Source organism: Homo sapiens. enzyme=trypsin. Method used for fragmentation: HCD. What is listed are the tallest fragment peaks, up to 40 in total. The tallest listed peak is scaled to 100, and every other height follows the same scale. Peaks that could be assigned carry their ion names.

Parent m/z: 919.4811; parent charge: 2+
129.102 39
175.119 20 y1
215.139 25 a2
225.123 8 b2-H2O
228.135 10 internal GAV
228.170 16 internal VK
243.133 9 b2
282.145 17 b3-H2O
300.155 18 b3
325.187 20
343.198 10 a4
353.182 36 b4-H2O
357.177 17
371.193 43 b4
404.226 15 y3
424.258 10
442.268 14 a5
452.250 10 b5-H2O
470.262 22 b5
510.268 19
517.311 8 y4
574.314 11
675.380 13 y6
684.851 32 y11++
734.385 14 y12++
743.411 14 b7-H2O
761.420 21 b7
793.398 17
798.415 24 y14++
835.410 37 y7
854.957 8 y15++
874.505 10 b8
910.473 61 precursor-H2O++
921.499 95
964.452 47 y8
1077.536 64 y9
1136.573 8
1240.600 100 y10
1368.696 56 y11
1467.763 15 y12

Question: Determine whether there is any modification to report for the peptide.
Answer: Yes, the peptide has carbamidomethylation on C10.

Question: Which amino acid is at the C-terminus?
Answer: Arginine (R).

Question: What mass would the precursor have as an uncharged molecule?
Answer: 1836.948 Da, obtained as 2 × (m/z − 1.00728).

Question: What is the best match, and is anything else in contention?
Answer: EIGAVKYLEC[+57.0215]SALTQR
Assignment confidence: 99%
Alternative assignments: none

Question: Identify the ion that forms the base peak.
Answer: m/z 1240.600, ion y10, the last 10 residues (YLECSALTQR), charge 1+.

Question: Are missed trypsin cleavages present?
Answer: missed=1; after K6.

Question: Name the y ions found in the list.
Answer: y1, y3, y4, y6, y7, y8, y9, y10, y11, y12, y14 and y15.

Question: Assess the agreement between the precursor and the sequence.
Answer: m/z calculated: 919.4775. Resulting error: +3.9 ppm.